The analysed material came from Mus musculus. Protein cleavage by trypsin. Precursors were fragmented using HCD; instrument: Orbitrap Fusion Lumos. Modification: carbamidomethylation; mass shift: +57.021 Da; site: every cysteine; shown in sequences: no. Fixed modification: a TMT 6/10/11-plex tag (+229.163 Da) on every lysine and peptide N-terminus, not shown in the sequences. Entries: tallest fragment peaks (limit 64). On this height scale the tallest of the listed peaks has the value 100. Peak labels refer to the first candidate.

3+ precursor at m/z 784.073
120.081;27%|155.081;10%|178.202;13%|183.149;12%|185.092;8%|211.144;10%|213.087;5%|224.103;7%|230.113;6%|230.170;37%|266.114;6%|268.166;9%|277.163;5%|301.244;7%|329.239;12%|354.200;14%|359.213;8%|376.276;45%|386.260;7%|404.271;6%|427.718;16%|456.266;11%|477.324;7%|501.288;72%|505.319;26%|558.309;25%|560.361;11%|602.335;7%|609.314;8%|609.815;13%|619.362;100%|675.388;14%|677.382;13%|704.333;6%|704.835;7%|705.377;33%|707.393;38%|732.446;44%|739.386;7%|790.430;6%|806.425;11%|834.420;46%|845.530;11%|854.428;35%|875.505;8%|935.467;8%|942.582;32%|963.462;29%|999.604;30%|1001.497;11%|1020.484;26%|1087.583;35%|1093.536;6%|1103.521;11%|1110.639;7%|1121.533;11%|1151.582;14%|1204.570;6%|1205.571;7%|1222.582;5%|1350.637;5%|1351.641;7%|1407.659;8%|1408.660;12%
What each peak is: y1 at 376.276 | y2 at 477.324 | y4 at 739.386 | y8 at 1151.582 | b1 at 359.213 | b2 at 456.266 | b5 at 707.393 | b6 at 854.428 | b7 at 1001.497 | y3-64 at 560.361 | y4-64 at 675.388 | y6-64 at 875.505 | y8-64 at 1087.583 | b6-64 at 790.430 | imm(F) at 120.081 | whole tag at 230.170
Proposed peptide: EPPPGM[+15.9949]FVVPDTVDM[+15.9949]TK [0.99]
Modifications: oxidation on M6 and oxidation on M15
Chemical formula: C99[13C]8H170N20[15N]2O32S2
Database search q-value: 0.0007